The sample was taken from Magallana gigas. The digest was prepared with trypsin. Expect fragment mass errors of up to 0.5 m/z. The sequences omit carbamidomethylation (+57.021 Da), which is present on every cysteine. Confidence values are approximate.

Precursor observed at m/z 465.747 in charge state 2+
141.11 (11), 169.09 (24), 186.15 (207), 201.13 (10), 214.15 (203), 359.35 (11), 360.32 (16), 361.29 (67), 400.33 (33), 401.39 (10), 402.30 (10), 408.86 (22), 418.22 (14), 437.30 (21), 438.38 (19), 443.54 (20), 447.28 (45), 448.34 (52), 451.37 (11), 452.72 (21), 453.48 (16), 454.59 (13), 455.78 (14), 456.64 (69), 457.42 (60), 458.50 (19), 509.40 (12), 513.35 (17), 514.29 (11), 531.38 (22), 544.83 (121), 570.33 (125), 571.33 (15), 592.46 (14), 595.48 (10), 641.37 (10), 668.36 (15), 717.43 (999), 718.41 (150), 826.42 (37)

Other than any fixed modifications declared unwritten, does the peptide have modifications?
No modifications to list.

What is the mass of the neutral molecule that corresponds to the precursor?
Subtract 1.00728 from the m/z and multiply the result by 2: 929.479 Da.

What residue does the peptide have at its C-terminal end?
The residue is leucine or isoleucine (L/I).

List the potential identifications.
1. NVFGLHML, 99%

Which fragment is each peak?
a2 at 186.15 | b2 at 214.15 | b3 at 361.29 | y7++ at 408.86 | b5 at 531.38 | y5 at 570.33 | y5 isotope at 571.33 | y6 at 717.43 | y6 isotope at 718.41

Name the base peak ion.
m/z 717.43 is y6: the last 6 residues (FGLHML), charge 1+.